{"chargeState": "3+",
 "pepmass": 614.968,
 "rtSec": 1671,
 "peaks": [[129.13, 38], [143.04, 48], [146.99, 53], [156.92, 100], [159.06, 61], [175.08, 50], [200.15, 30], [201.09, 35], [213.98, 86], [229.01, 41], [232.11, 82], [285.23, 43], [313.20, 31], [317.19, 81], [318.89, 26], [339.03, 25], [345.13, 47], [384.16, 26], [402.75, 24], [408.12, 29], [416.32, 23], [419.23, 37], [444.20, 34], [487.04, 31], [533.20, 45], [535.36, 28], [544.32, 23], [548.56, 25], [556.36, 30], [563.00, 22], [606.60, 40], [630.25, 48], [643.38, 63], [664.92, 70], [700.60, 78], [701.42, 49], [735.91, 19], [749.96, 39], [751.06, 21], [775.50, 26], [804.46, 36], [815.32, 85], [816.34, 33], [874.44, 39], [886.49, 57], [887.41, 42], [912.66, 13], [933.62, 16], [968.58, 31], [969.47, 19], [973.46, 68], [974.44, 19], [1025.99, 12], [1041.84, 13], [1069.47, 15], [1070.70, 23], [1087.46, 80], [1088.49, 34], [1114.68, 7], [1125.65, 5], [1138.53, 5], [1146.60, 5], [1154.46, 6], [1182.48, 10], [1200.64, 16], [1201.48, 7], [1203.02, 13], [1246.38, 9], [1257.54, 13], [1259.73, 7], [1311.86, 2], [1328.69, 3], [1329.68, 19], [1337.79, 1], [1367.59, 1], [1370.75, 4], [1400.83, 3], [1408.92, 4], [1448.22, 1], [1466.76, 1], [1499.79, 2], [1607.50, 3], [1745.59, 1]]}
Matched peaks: y4+ at 419.23; y5+ at 556.36; y8+ at 815.32; y8++ at 408.12; y9+ at 886.49; y10+ at 973.46; y10++ at 487.04; y11+ at 1087.46; y11++ at 544.32; y13+ at 1257.54; y14+ at 1328.69; y14++ at 664.92; y15++ at 700.60; y16++ at 749.96; b2+ at 175.08; b3+ at 232.11; b4+ at 345.13; b5+ at 444.20; y1-H2O+ at 129.13; y11-H2O+ at 1069.47; y11-H2O++ at 535.36; a5+ at 416.32; a15+ at 1259.73; y1+ or a2+ at 146.99; b8+ or y6+ at 643.38; b14+ or y12+ at 1200.64; y8+ isotope at 816.34; y10+ isotope at 974.44; y11+ isotope at 1088.49
Peptide candidates:
* SSGLVAAGLNSAGDSHSQGK (confidence 99%)
PTMs: none
Molecular formula: C74H123N25O30
Explained intensity: 48%
Neutral mass: 1841.882 Da

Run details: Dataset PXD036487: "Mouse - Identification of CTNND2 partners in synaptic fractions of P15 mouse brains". This one is from Mus musculus. The sample: strain: Swiss; material: brain synaptic membrane fraction; time: postnatal day 15. Proteins were subjected to digestion with trypsin. Measured on Orbitrap Fusion (HCD). Expect fragment mass errors of up to 0.5 m/z.